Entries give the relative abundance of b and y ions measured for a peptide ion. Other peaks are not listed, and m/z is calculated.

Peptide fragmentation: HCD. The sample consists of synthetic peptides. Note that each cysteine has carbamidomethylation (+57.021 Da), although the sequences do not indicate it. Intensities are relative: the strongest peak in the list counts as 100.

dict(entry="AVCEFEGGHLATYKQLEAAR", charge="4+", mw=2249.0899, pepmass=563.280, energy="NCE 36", x=np.array([171.113, 175.119, 246.156, 317.193, 331.143, 408.240, 446.236, 489.772, 540.296, 559.320, 575.814, 597.644, 632.356, 687.378, 694.002, 700.886, 729.397, 757.907, 815.473, 822.429, 895.963, 960.484, 978.537, 1079.584, 1150.621, 1263.706]), relInt=np.array([41, 34, 11, 43, 11, 19, 57, 4, 10, 96, 14, 10, 13, 100, 3, 13, 10, 42, 37, 38, 51, 10, 30, 48, 84, 34]), ion=["b2", "y1", "y2", "y3", "b3", "y7²⁺", "y4", "y8²⁺", "y9²⁺", "y5", "y10²⁺", "y16³⁺", "y11²⁺", "y6", "y18³⁺", "y12²⁺", "y13²⁺", "y14²⁺", "y7", "y15²⁺", "y16²⁺", "y17²⁺", "y8", "y9", "y10", "y11"])

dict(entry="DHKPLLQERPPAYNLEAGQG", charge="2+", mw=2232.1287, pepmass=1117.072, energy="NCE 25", x=np.array([253.093, 381.188, 591.325, 688.326, 704.409, 830.434, 832.468, 886.976, 926.981, 951.497, 961.510, 987.016, 991.029, 1015.526, 1059.558, 1079.556, 1116.532, 1272.633, 1401.676]), relInt=np.array([18, 20, 2, 1, 4, 1, 2, 3, 5, 11, 2, 10, 18, 4, 59, 12, 100, 1, 2]), ion=["b2", "b3", "b5", "y7", "b6", "b14²⁺", "b7", "b15²⁺", "y17²⁺", "b16²⁺", "b8", "b17²⁺", "y18²⁺", "b18²⁺", "y19²⁺", "b19²⁺", "y11", "y12", "y13"])

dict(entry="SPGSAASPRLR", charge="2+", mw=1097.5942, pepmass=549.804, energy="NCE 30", x=np.array([175.119, 185.092, 242.114, 329.146, 385.735, 400.183, 429.251, 457.762, 471.220, 506.288, 699.426, 770.463, 857.495, 914.517, 924.490]), relInt=np.array([81, 28, 19, 17, 15, 11, 13, 47, 17, 100, 33, 16, 72, 29, 27]), ion=["y1", "b2", "b3", "b4", "y7²⁺", "b5", "y8²⁺", "y9²⁺", "b6", "y10²⁺", "y6", "y7", "y8", "y9", "b10"])